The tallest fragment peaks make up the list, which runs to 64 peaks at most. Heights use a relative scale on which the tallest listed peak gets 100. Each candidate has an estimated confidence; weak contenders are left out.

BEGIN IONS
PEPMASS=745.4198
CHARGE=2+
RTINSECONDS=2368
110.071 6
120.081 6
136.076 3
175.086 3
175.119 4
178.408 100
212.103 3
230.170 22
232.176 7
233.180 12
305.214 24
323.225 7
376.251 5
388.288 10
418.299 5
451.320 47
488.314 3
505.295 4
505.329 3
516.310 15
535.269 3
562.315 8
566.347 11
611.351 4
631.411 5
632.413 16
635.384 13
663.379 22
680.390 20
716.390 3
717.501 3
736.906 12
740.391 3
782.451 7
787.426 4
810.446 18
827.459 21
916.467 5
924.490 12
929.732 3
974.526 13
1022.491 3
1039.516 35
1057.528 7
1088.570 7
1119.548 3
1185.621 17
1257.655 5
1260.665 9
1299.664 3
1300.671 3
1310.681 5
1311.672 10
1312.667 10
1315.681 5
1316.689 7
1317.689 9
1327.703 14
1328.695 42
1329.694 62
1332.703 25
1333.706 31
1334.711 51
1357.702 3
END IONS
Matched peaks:
y1+ +K[TMTpro]	451.320
y2+ +D	566.347
y3+ +N	680.390
y4+ +F	827.459
y5+ +F	974.526
y6+ +N	1088.570
b2+ +[TMTpro]-PN	516.310
b3+ +F	663.379
b4+ +F	810.446
b5+ +N	924.490
b6+ +D	1039.516
b6-NH3+	1022.491
a2+	488.314
a3+	635.384
a4+	782.451
precursor-NH3++	736.906
immonium F	120.081
cleaved tag	305.214
Best match: [TMTpro]-PNFFNDK[TMTpro]
How sure: 0.99
Could also be: none
Chemical formula: C57[13C]14H106N12[15N]4O18 | Calculated monoisotopic mass: 1488.8222 Da | Matched intensity: 34% | Cleavages seen: 6 of 6 | Protein's organism: Homo sapiens | Measured neutral mass: 1488.825 Da

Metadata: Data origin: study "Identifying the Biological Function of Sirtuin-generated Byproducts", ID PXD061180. Origin (species): Homo sapiens. Conditions of this sample: strain: HCT116; material: cell lysate; extract: soluble fraction after 48-58 °C heat gradient; multiplexed treatments: water control, O-acetyl-ADP-ribose, ADP-ribose, nicotinamide, NAD, AMP (1 mM each). Digested with trypsin. Mass spectrometer Orbitrap Fusion Lumos, fragmentation HCD.